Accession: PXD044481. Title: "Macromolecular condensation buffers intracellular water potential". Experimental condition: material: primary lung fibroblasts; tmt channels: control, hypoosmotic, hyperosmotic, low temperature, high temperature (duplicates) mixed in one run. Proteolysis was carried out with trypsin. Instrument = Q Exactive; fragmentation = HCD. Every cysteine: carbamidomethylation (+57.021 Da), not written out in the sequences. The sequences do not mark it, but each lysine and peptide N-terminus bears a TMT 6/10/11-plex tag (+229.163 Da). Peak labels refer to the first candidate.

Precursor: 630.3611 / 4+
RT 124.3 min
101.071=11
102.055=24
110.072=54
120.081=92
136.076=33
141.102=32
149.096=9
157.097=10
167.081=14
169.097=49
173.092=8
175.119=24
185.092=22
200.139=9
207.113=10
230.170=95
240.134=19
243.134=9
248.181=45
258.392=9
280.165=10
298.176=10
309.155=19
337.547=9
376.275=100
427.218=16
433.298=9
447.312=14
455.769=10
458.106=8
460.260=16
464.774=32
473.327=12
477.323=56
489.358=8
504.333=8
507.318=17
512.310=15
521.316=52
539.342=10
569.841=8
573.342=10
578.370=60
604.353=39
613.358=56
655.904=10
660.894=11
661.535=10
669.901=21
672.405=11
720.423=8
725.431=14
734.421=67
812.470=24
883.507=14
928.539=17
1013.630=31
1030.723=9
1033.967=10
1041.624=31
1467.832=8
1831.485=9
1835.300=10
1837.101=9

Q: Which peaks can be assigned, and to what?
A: 376.275 [y(1)]; 477.323 [y(2)]; 578.370 [y(3)]; 812.470 [y(5)]; 883.507 [y(6)]; 928.539 [b(7)]; 464.774 [b(7)^2]; 1041.624 [b(8)]; 521.316 [b(8)^2]; 569.841 [b(9)^2]; 613.358 [b(10)^2]; 669.901 [b(11)^2]; 1467.832 [b(12)]; 734.421 [b(12)^2]; 455.769 [b(7)-H2O^2]; 512.310 [b(8)-H2O^2]; 604.353 [b(10)-H2O^2]; 660.894 [b(11)-H2O^2]; 1013.630 [a(8)]; 141.102 [internal PA-CO]; 157.097 [internal PS-CO]; 167.081 [internal PS-H2O]; 169.097 [internal PA]; 185.092 [internal PS]; 240.134 [internal PAA]; 243.134 [internal LE]; 280.165 [internal IPS-H2O]; 298.176 [internal IPS]; 427.218 [internal PSLE]; 102.055 [imm E]; 120.081 [imm F]; 230.170 [tag ion]

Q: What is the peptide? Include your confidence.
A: {"RGIPSTSIPSLEPAASFTTK": "99%"}

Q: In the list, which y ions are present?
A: y1, y2, y3, y5 and y6.